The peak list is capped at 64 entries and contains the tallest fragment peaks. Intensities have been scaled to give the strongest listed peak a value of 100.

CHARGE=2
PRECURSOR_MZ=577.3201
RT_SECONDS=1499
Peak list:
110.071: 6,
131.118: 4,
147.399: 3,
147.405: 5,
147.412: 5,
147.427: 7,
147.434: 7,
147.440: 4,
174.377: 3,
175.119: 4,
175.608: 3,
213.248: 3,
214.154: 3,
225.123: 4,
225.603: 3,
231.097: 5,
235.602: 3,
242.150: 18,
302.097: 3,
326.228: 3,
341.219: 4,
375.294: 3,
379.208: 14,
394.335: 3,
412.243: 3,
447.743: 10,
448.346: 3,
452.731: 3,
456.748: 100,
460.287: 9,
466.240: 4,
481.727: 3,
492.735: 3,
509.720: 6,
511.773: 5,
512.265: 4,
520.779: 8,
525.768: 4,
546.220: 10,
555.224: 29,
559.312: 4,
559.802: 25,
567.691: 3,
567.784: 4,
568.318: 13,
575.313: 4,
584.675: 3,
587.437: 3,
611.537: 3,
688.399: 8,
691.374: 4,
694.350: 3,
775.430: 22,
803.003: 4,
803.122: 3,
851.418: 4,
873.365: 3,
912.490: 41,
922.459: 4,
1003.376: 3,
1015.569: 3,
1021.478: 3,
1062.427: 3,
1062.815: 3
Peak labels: 110.07 -> imm(H); 175.12 -> y_1; 214.15 -> a_2; 225.12 -> b_2-17; 242.15 -> b_2; 379.21 -> b_3; 447.74 -> y_8-18^2; 456.75 -> y_8^2; 460.29 -> y_4; 466.24 -> b_4; 511.77 -> y_9-18^2; 512.27 -> y_9-17^2; 520.78 -> y_9^2; 568.32 -> parent-18^2; 575.31 -> y_5; 688.40 -> y_6; 694.35 -> b_6; 775.43 -> y_7; 912.49 -> y_8
ID: LQHSLDTALR (almost certain, 99%)
Mods: none
Elemental formula: C49H84N16O16
Calculated mass: 1152.6251 Da
Intensity explained: 57%
Bond coverage: 7 of 9
Precursor neutral mass: 1152.626 Da
Order taken from the database: T7-L9

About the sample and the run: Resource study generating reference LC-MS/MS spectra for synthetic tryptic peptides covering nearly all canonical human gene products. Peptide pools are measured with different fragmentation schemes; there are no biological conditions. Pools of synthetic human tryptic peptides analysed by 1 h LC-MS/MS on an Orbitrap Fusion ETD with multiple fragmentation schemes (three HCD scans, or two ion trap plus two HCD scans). Experimental condition: run type: standard. Precursor fragmentation: HCD. The sample consists of synthetic peptides.